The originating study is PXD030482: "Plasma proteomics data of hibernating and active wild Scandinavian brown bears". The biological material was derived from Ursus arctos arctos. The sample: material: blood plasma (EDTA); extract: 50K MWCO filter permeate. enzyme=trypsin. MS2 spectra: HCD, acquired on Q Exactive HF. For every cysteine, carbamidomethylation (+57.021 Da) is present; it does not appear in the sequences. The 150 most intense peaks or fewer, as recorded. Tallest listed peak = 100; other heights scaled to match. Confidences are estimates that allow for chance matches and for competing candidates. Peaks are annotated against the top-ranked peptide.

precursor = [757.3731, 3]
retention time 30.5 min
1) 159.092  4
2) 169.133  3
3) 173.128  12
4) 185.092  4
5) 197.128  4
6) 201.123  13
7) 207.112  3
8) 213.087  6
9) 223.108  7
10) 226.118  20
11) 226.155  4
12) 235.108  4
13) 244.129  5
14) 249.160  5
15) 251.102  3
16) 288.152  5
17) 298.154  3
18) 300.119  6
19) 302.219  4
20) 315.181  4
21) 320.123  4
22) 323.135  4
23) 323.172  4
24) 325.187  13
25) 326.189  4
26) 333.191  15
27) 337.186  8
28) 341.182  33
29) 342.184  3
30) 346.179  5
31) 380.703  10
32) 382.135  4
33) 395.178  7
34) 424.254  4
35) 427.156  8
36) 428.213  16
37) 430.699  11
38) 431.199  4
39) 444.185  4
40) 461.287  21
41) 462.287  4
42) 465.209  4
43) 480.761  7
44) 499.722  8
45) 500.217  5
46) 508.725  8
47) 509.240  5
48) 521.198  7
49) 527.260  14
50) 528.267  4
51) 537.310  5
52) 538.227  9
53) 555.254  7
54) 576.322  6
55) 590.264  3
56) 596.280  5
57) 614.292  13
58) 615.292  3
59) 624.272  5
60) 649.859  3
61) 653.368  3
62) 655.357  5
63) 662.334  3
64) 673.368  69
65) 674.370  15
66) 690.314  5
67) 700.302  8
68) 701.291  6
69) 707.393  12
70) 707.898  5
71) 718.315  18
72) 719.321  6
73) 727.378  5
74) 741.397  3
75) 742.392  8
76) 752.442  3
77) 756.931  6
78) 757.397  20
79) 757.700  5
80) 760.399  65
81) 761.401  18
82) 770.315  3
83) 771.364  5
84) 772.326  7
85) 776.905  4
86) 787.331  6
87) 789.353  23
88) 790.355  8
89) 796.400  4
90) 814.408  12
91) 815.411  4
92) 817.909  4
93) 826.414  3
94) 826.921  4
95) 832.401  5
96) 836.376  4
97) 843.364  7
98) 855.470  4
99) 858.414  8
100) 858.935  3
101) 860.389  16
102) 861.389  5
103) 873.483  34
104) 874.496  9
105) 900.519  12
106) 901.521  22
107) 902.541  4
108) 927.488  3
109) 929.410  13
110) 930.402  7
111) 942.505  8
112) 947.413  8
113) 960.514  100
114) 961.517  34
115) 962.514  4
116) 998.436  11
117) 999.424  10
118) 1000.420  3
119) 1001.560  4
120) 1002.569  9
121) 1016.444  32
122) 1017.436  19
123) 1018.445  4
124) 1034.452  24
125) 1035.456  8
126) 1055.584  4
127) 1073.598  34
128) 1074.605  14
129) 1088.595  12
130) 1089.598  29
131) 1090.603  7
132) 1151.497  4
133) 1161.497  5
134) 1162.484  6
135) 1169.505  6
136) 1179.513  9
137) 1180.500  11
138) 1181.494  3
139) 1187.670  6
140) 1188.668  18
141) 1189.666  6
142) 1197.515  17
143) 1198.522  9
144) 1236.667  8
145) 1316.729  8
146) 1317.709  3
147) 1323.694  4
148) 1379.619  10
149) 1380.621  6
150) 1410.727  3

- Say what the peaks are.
  159.092 = imm. W | 173.128 = int. LS-CO | 185.092 = int. SP | 201.123 = int. LS | 207.112 = int. YA-CO | 213.087 = int. PD | 223.108 = int. SY-CO | 235.108 = int. YA | 244.129 = int. DK | 251.102 = int. SY | 300.119 = int. SPD | 315.181 = y2-H2O | 333.191 = y2 | 337.186 = y5++ | 341.182 = int. PDK | 342.184 = int. PDK 13C | 380.703 = y6++ | 395.178 = b7++ | 427.156 = b4 | 428.213 = int. SPDK | 430.699 = b8++ | 431.199 = b8++ 13C | 461.287 = y3 | 462.287 = y3 13C | 465.209 = b9-H2O++ | 480.761 = y8++ | 508.725 = b10-H2O++ | 527.260 = a5 | 528.267 = a5 13C | 538.227 = b5-NH3 | 555.254 = b5 | 655.357 = y5-H2O | 673.368 = y5 | 674.370 = y5 13C | 690.314 = b13-H2O++ | 700.302 = b6-H2O | 701.291 = b6-NH3 | 718.315 = b6 | 719.321 = b6 13C | 742.392 = y6-H2O | 760.399 = y6 | 761.401 = y6 13C | 772.326 = b7-NH3 | 776.905 = y14++ | 789.353 = b7 | 790.355 = b7 13C | 832.401 = a8 | 843.364 = b8-NH3 | 855.470 = y7-H2O | 860.389 = b8 | 861.389 = b8 13C | 873.483 = y7 | 929.410 = b9-H2O | 930.402 = b9-NH3 | 942.505 = y8-H2O | 947.413 = b9 | 960.514 = y8 | 961.517 = y8 13C | 962.514 = y8 13C2 | 1016.444 = b10-H2O | 1034.452 = b10 | 1035.456 = b10 13C | 1055.584 = y9-H2O | 1073.598 = y9 | 1074.605 = y9 13C | 1179.513 = b11-H2O | 1180.500 = b11-NH3 | 1181.494 = b11-NH3 13C | 1197.515 = b11 | 1198.522 = b11 13C | 1236.667 = y10 | 1323.694 = y11 | 1379.619 = b13-H2O | 1380.621 = b13-H2O 13C | 1410.727 = y12

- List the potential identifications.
  [-17.0265]-QSNNKYAASSYLSLSPDKWK
Confidence in the match: firm, 99%
Likely interfering peptide: VPQVSTPTLVEVSR/2 at m/z 756.42, with 197.128 = b2 | 325.187 = b3 | 424.254 = b4 | 900.519 = y8 | 1001.560 = y9 | 1088.595 = y10 | 1187.670 = y11